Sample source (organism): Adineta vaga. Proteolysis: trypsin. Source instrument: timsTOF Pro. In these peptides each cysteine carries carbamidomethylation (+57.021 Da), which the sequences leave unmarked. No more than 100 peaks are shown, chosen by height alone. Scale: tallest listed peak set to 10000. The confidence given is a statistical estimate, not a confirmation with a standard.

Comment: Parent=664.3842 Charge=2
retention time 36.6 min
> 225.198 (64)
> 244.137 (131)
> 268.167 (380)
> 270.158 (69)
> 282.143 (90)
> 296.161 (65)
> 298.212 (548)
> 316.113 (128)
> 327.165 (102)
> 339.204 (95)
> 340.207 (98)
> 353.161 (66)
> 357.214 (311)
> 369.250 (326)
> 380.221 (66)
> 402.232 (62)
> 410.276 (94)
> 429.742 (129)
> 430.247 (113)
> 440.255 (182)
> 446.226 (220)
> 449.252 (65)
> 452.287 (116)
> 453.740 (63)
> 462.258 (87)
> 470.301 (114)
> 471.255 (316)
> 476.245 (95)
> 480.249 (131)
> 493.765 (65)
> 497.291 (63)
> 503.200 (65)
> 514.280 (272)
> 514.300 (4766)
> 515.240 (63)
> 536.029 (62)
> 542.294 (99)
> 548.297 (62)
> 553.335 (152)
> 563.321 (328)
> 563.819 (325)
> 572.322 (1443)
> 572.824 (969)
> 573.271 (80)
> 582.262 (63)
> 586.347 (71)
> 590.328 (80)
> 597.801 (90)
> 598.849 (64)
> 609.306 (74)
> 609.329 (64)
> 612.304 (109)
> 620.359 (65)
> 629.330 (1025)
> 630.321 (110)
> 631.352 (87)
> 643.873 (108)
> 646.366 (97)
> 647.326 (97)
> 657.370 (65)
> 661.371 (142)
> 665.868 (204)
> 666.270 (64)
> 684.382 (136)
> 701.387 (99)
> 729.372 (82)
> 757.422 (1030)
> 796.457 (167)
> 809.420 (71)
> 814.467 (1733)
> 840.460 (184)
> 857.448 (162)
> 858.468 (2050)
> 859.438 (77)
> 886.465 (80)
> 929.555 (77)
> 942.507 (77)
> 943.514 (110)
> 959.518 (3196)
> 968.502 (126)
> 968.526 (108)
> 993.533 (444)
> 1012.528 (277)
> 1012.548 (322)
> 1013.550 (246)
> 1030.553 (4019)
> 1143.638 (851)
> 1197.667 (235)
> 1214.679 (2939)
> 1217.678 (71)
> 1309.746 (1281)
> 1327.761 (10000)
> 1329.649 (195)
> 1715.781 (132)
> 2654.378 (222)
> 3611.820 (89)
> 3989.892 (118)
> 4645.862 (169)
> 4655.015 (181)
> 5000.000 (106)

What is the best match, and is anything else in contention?
LALATTKDPLER (high)

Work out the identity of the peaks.
298.212 -> b3; 357.214 -> int. ALAT; 369.250 -> b4; 429.742 -> y7++; 430.247 -> y7++ isotope; 446.226 -> int. TTKD; 452.287 -> b5-H2O; 470.301 -> b5; 471.255 -> y8-H2O++; 514.300 -> y4; 553.335 -> b6-H2O; 563.321 -> y10-H2O++; 563.819 -> y10-H2O++ isotope; 572.322 -> y10++; 572.824 -> y10++ isotope; 612.304 -> y5-NH3; 629.330 -> y5; 757.422 -> y6; 796.457 -> b8-H2O; 814.467 -> b8; 840.460 -> y7-H2O; 858.468 -> y7; 959.518 -> y8; 1012.548 -> y9-H2O; 1013.550 -> y9-H2O isotope; 1030.553 -> y9; 1143.638 -> y10; 1214.679 -> y11; 1327.761 -> precursor

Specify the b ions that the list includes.
b3, b4, b5 and b8.

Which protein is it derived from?
Uncharacterized protein (XAT740_LOCUS22985, A0A814VIQ7, Adineta ricciae), residues 16 to 27 (not unique: other genes encoding it, 2).

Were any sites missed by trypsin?
1, on the C-terminal side of K7.

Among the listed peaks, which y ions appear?
y4, y5, y6, y7, y8, y9, y10 and y11.